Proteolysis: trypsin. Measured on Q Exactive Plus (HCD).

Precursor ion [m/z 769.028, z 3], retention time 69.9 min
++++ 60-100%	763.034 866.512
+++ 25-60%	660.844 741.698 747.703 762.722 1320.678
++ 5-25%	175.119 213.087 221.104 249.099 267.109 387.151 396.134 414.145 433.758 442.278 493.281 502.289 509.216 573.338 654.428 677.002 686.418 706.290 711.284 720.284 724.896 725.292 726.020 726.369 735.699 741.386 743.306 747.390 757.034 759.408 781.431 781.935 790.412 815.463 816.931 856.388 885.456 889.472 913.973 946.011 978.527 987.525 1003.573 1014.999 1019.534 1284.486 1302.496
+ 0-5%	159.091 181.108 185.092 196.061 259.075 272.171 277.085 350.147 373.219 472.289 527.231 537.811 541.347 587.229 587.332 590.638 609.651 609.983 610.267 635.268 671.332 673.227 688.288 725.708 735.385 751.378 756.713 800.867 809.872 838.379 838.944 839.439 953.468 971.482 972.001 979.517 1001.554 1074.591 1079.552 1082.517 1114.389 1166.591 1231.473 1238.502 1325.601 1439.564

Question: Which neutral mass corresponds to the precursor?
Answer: The calculation (m/z − 1.00728) × 3 returns 2304.062 Da.

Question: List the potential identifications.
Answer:
1. EM[+15.9949]SDGHDGTWVAHPDLVPVAR: almost certain

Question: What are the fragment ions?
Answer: imm. W 159.09 | y1 175.12 | b2-CH4SO 213.09 | b2-H2O 259.08 | b2 277.09 | internal HPD 350.15 | y8^2+ 433.76 | y4 442.28 | y9-H2O^2+ 493.28 | y9^2+ 502.29 | y10^2+ 537.81 | y5 541.35 | y11^2+ 587.33 | y6 654.43 | b6 673.23 | y19^3+ 677.00 | b13-H2O^2+ 711.28 | b13^2+ 720.28 | y14^2+ 759.41 | prec-H2O^3+ 763.03 | y15^2+ 816.93 | y8 866.51 | y16^2+ 885.46 | y17^2+ 913.97 | y18^2+ 971.48 | y9 1003.57 | y19^2+ 1015.00 | y10 1074.59 | b10-H2O 1114.39 | b11 1231.47 | b12-CH4SO 1238.50 | b12-H2O 1284.49 | b12 1302.50 | b13 1439.56
Apparently also in the isolation window: EHM[+15.9949]LTDLKPGSTYEITVTPR, charge 3, m/z 768.73; its peaks: b2 267.11 | y2 272.17 | y3 373.22 | b3 414.15 | y4 472.29 | b4 527.23 | y5 573.34 | y6 686.42 | b6 743.31 | y7 815.46 | b7 856.39 | y8 978.53 | y12 1320.68